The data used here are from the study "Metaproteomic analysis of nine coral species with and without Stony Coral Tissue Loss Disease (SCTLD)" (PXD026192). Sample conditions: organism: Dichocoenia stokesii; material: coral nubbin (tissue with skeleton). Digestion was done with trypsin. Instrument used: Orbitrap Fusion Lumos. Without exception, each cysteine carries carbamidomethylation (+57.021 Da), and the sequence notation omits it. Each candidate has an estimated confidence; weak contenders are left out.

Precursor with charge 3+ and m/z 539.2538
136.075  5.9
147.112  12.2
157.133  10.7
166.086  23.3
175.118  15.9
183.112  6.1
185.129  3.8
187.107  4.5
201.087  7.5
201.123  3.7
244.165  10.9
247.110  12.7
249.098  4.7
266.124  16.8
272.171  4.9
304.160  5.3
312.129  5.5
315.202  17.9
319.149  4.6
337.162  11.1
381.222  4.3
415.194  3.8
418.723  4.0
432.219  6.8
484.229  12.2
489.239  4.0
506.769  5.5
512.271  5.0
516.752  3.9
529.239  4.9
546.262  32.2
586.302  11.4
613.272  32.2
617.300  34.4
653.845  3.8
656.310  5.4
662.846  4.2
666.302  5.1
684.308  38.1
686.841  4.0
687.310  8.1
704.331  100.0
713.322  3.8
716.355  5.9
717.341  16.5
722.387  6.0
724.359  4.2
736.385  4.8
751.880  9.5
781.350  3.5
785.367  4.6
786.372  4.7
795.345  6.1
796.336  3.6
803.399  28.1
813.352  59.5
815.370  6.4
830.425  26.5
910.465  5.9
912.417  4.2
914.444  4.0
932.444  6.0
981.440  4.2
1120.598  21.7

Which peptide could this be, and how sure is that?
* HQAFEAEVSANQER: confident, 99%

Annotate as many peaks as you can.
175.118 y1, 187.107 int VS, 201.087 int EA, 249.098 b2-NH3, 266.124 b2, 304.160 y2, 319.149 b3-H2O, 337.162 b3, 415.194 y3-NH3, 432.219 y3, 484.229 b4, 529.239 y4-NH3, 546.262 y4, 613.272 b5, 617.300 y5, 656.310 a6, 666.302 b6-H2O, 684.308 b6, 687.310 y6-NH3, 704.331 y6, 786.372 y7-NH3, 795.345 b7-H2O, 803.399 y7, 813.352 b7, 912.417 b8, 932.444 y8, 981.440 b9-H2O

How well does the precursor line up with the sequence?
+0.6 ppm, based on a calculated m/z of 539.2535.

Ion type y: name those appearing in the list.
y1, y2, y3, y4, y5, y6, y7 and y8.

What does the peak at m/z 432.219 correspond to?
What appears at m/z 432.219 is y3, namely the last 3 residues (QER), charge 1+.